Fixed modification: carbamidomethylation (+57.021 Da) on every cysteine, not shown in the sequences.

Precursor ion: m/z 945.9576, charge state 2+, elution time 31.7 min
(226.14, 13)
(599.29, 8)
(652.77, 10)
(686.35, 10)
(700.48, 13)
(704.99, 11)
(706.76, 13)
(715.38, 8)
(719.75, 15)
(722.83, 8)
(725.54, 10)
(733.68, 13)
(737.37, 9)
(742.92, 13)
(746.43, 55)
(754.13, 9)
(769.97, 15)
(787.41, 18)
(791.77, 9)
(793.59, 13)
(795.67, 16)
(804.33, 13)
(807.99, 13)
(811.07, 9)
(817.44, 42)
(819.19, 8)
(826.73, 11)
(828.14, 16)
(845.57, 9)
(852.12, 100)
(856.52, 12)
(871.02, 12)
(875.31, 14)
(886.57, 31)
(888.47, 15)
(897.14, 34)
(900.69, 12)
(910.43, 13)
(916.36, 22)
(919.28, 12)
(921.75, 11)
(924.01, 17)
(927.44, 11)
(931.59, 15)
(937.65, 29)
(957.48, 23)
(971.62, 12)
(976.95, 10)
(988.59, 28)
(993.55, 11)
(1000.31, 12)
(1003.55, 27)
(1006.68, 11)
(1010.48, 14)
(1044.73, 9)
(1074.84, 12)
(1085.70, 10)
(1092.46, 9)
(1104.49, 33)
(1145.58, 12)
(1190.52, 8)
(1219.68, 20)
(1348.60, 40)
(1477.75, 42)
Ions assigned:
852.12  y_16++
746.43  y_7+
817.44  y_8+
1477.75  y_14+
1348.60  y_13+
1104.49  y_11+
1003.55  y_10+
957.48  b_9-H2O+
1219.68  y_12+
787.41  b_7+
888.47  b_8+
1145.58  b_11+
Top candidate: STPKEEDTSVAPATQSSR (prob. 99%)
Modifications: none
Chemical formula: C76H127N23O33
Calculated mass: 1889.8967 Da
Precursor error: +2.1 ppm
Backbone bonds with an ion: 8 of 17
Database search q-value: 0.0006

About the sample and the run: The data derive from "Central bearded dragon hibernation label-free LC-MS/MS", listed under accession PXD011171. Species: Pogona vitticeps. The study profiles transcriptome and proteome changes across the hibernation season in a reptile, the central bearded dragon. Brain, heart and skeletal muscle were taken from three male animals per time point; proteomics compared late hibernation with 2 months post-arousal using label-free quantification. Protease: trypsin. For these measurements the instrument was Orbitrap Fusion Lumos. Fragment masses are of low resolution, good to about 0.5 m/z.